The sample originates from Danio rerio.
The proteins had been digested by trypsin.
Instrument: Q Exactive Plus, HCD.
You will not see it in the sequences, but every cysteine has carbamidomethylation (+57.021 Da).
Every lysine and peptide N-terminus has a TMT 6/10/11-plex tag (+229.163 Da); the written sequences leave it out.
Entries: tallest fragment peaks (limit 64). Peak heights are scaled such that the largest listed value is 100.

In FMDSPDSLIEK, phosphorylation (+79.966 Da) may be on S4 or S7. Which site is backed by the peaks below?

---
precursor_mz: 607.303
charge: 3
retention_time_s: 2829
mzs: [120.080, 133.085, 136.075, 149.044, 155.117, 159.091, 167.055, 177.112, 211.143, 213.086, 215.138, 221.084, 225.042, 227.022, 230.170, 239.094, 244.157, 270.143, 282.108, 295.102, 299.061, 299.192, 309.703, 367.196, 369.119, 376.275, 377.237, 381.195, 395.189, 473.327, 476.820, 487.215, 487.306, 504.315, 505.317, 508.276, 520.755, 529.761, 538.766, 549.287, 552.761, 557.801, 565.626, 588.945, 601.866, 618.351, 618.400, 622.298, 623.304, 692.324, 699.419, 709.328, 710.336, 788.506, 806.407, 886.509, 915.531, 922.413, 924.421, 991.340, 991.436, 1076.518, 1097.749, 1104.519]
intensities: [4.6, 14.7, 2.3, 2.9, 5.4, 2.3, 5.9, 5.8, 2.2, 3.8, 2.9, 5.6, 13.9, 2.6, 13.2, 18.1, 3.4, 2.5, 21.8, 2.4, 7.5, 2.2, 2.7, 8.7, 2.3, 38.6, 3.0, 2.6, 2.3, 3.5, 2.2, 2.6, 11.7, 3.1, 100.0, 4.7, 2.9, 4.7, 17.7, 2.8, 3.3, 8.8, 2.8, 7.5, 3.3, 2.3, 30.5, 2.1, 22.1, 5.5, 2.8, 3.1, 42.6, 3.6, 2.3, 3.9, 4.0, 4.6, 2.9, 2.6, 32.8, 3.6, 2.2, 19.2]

The modified residue is S7: FMDSPDS[+79.9663]LIEK. Agreement with b4 at 710.336 and b6 at 922.413 is found for S7 but not for S4.

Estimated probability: 0.99
Labelled peaks: y1 376.28, y2 505.32, y3 618.40, y3++ 309.70, b1 377.24, b2 508.28, b3 623.30, b4 710.34, b6 922.41, y2-H2O 487.31, y2-H2O++ 244.16, y6-H3PO4 915.53, b4-H2O 692.32, b7-H3PO4 991.44, b8-H3PO4 1104.52, int. PD 213.09, immonium F 120.08, tag ion 230.17